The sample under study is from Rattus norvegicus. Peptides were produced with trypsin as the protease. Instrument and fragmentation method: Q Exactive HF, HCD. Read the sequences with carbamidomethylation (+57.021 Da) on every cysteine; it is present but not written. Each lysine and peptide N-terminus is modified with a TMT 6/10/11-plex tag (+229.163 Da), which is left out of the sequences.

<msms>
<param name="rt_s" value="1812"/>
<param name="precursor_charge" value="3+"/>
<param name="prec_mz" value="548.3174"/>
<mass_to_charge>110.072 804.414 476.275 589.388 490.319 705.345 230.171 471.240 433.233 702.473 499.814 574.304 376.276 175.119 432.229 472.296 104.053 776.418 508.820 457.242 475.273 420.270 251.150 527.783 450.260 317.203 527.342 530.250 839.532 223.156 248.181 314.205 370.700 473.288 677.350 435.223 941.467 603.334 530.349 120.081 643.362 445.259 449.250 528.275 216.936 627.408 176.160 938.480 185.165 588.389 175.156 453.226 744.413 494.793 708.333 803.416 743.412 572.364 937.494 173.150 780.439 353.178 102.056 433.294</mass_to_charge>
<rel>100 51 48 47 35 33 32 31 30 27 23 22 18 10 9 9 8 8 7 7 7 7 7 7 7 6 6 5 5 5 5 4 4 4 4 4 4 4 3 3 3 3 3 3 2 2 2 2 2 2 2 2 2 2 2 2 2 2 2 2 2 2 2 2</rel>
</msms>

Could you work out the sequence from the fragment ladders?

The neutral mass calculated from the precursor m/z 548.3174 and charge 3+ is 1641.930 Da.

y series, reading in from the C-terminus, initial value water plus a proton (19.018):
y1 376.276: +357.258 = K(+229.16)
y2 490.319: +114.043 = N
y3 589.388: +99.069 = V
y4 702.473: +113.085 = L/I
y5 839.532: +137.059 = H
Beyond the last y ion, up to the whole peptide (MH+): 803.41 = unidentified residues

b series, read from the N-terminus, beginning at a proton (1.007):
b1 317.203: +316.196 = S with the terminal +229.16
b2 445.259: +128.056 = Q
b3 574.304: +129.045 = E
b4 705.345: +131.041 = M
b5 804.414: +99.069 = V
b6 941.467: +137.053 = H

Matched peptide: SQEMVHLVNK. Calculated mass: 1641.928 Da. The mass differences alone cannot distinguish L from I.

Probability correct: 99%
Labelled peaks:
m/z 110.072: imm(H)
m/z 804.414: b5
m/z 589.388: y3
m/z 490.319: y2
m/z 705.345: b4
m/z 230.171: cleaved tag
m/z 471.240: b6^2
m/z 702.473: y4
m/z 574.304: b3
m/z 376.276: y1
m/z 104.053: imm(M)
m/z 776.418: a5
m/z 420.270: y5^2
m/z 251.150: HL internal
m/z 527.783: b7^2
m/z 317.203: b1
m/z 839.532: y5
m/z 223.156: HL-CO internal
m/z 473.288: y2-NH3
m/z 677.350: a4
m/z 941.467: b6
m/z 445.259: b2
m/z 572.364: y3-NH3
m/z 102.056: imm(E)